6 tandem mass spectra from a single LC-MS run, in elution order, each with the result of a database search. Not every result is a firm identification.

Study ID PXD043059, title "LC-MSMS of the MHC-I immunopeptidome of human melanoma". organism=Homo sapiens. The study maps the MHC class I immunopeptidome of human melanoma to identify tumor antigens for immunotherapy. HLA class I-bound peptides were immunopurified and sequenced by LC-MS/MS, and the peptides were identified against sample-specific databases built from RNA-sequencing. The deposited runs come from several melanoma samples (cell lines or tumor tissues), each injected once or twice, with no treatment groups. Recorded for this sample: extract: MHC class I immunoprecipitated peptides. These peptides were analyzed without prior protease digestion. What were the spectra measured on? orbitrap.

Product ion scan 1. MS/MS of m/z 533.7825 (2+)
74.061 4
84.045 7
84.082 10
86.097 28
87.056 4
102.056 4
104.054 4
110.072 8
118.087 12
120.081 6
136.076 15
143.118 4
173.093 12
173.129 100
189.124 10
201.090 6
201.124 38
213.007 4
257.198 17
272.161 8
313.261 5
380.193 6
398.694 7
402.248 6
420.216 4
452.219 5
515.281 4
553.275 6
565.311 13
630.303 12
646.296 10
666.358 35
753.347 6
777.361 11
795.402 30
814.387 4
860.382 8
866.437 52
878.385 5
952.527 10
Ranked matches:
  SLAETYNRL, 95%
Share of listed intensity explained: 67%
Protein's organism: Homo sapiens
Peak annotations: 402.248 [y3]; 565.311 [y4]; 666.358 [y5]; 795.402 [y6]; 866.437 [y7]; 201.124 [b2]; 272.161 [b3]; 173.129 [a2]; 173.093 [AE-28 internal]; 201.090 [AE internal]; 74.061 [Imm-T]; 84.045 [Imm-E-18]; 86.097 [Imm-L/I]; 87.056 [Imm-N]; 102.056 [Imm-E]; 136.076 [Imm-Y]

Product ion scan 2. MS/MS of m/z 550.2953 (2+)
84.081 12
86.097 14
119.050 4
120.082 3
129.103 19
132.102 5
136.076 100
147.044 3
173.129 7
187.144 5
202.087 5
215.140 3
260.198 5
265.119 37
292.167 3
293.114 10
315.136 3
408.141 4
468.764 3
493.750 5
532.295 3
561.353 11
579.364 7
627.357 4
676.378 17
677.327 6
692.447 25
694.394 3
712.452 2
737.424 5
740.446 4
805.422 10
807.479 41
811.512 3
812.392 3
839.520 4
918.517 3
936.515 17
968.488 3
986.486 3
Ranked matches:
  YEDLRYKL, 98%
Share of listed intensity explained: 72%
Protein's organism: Homo sapiens
Peak annotations: 132.102 [y1]; 260.198 [y2]; 579.364 [y4]; 692.447 [y5]; 807.479 [y6]; 936.515 [y7]; 468.764 [y7^2]; 293.114 [b2]; 408.141 [b3]; 677.327 [b5]; 968.488 [b7]; 561.353 [y4-18]; 918.517 [y7-18]; 265.119 [a2]; 292.167 [YK internal]; 84.081 [Imm-K-17]; 86.097 [Imm-L/I]; 136.076 [Imm-Y]

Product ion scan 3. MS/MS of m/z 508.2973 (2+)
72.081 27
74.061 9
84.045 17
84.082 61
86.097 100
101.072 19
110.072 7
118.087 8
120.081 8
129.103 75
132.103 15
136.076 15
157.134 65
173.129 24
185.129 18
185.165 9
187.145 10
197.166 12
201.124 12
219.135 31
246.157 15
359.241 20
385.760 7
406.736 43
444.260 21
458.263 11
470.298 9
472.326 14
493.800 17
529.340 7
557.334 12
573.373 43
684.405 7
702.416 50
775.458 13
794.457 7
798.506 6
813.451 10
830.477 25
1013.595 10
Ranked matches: unknown

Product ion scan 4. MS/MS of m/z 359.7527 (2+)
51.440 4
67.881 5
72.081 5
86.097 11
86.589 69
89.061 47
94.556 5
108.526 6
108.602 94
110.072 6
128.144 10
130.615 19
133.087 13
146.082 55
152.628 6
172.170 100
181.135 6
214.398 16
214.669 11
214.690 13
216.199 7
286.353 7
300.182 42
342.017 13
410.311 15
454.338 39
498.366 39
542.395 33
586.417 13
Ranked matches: no peptide assigned

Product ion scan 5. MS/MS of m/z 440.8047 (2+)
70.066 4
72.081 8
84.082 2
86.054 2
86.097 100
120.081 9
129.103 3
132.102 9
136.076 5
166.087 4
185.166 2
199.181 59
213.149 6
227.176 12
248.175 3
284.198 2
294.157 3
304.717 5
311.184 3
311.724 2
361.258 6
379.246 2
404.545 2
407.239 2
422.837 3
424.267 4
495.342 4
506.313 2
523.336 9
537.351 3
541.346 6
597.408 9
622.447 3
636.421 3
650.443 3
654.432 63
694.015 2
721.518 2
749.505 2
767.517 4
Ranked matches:
  LLGPRLVL, 95%
Share of listed intensity explained: 76%
Protein's organism: Homo sapiens
Peak annotations: 132.102 [y1]; 597.408 [y5]; 654.432 [y6]; 767.517 [y7]; 227.176 [b2]; 284.198 [b3]; 537.351 [b5]; 650.443 [b6]; 749.505 [b7]; 199.181 [a2]; 311.184 [GPR internal]; 424.267 [LGPR internal]; 70.066 [Imm-P]; 72.081 [Imm-V]; 86.097 [Imm-L/I]

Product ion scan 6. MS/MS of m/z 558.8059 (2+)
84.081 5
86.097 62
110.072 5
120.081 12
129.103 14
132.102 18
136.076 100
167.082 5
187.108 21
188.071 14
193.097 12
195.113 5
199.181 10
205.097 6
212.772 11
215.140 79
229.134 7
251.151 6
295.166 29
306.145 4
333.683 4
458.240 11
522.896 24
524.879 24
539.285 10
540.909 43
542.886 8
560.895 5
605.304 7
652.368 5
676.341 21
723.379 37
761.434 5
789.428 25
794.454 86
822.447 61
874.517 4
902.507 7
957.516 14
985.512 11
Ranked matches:
  TLYLSLMYL, 75%
  something else, 25%
Peak annotations: 132.102 [y1]; 295.166 [y2]; 215.140 [b2]; 822.447 [b7]; 985.512 [b8]; 794.454 [a7]; 957.516 [a8]; 86.097 [Imm-L/I]; 136.076 [Imm-Y]